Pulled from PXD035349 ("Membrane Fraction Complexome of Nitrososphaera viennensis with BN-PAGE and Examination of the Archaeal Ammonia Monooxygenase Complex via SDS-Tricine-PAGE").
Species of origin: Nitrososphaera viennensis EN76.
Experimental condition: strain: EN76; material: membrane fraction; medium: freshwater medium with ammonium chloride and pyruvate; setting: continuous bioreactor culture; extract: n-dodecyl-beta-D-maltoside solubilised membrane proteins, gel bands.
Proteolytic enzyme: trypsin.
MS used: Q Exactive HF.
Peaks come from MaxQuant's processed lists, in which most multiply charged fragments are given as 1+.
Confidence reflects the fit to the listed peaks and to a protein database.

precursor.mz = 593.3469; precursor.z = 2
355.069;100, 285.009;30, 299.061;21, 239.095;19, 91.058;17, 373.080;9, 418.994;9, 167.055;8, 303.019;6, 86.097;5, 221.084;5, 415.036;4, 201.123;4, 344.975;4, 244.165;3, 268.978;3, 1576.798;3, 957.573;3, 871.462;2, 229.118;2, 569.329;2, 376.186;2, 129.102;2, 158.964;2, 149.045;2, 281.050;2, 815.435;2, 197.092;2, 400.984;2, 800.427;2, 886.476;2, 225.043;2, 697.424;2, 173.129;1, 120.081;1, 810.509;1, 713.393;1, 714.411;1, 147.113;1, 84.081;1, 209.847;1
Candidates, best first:
1. DIFLKPEVPK (confidence 0.90)
Elemental formula: C57H92N12O15
Precursor error: -1.1 ppm
Explained intensity: 11%
Bonds covered: 7 of 9
Taxon: Nitrososphaera viennensis
Measured neutral mass: 1184.679 Da
Stretches of unproven order: D1-I2, E7-V8
Marked peaks:
355.069;100 (n/a), 285.009;30 (n/a), 299.061;21 (n/a), 239.095;19 (n/a), 91.058;17 (n/a), 373.080;9 (n/a), 418.994;9 (n/a), 167.055;8 (n/a), 303.019;6 (n/a), 86.097;5 (Imm-L/I), 221.084;5 (n/a), 415.036;4 (n/a), 201.123;4 (a2), 344.975;4 (n/a), 244.165;3 (y2), 268.978;3 (n/a), 1576.798;3 (n/a), 957.573;3 (y8), 871.462;2 (n/a), 229.118;2 (b2), 569.329;2 (y5), 376.186;2 (b3), 129.102;2 (y1-18), 158.964;2 (n/a), 149.045;2 (n/a), 281.050;2 (n/a), 815.435;2 (n/a), 197.092;2 (n/a), 400.984;2 (n/a), 800.427;2 (n/a), 886.476;2 (n/a), 225.043;2 (n/a), 697.424;2 (y6), 173.129;1 (n/a), 120.081;1 (Imm-F), 810.509;1 (y7), 713.393;1 (n/a), 714.411;1 (b6), 147.113;1 (y1), 84.081;1 (Imm-K-17), 209.847;1 (n/a)